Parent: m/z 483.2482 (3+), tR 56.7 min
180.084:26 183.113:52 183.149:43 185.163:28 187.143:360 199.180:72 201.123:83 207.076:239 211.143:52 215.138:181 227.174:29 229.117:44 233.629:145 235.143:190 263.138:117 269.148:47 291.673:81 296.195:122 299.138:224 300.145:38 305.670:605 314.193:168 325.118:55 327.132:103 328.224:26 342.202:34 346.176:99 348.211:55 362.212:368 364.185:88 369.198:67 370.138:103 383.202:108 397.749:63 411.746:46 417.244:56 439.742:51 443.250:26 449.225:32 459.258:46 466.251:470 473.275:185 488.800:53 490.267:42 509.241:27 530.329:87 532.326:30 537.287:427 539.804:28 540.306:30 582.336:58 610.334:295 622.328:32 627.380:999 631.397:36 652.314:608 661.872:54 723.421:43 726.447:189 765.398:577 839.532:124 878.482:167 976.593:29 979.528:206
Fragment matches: 369.20: y3 +GHR, 466.25: y4 +P, 233.63: y4²⁺, 537.29: y5 +A, 269.15: y5²⁺, 652.31: y6 +D, 765.40: y7 +I, 383.20: y7²⁺, 878.48: y8 +I, 439.74: y8²⁺, 979.53: y9 +T, 490.27: y9²⁺, 539.80: y10²⁺ +V, 207.08: b1 +[Carbamyl]-Y, 370.14: b2 +Y, 449.23: y4-NH3, 328.22: int. TII, 342.20: int. IID, 346.18: int. YVT-H2O, 364.19: int. YVT, 443.25: int. TIID, 540.31: y10²⁺ iso1
Proposed peptide: [Carbamyl]-YYVTIIDAPGHR
Probability: 0.99
Mods: carbamylation on the N-terminus
Chemical formula: C66H98N18O19
Matched intensity: 39%
Bonds covered: 9 of 11
Measured neutral mass: 1446.723 Da

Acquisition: This sample is of Homo sapiens origin. Peptides were produced with trypsin as the protease. The data were collected using HCD fragmentation.